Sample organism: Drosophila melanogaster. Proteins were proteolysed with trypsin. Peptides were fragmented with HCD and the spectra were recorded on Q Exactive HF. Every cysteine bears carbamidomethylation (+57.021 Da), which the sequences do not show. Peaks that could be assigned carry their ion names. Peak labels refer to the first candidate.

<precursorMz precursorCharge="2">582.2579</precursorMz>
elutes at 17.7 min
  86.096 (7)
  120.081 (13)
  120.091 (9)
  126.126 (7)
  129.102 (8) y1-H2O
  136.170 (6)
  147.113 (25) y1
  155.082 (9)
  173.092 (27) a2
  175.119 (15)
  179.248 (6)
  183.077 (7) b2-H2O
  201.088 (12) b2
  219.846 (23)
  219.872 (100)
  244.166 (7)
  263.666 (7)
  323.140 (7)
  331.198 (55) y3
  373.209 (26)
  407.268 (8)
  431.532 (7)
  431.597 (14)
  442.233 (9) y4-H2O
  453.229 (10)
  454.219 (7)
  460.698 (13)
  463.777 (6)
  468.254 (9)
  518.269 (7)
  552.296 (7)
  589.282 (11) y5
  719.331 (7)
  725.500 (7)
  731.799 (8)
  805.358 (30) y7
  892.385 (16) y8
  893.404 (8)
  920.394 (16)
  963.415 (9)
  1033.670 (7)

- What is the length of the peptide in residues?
  Its length is 11 residues.

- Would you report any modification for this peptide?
  No reportable modification.

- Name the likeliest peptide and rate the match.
  EAASSEEEPSK
Estimated probability: 0.99

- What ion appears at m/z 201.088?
  m/z 201.088, ion b2, the first 2 residues (EA), charge 1+.

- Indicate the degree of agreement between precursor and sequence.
  m/z calculated: 582.2568. Resulting error: +1.9 ppm.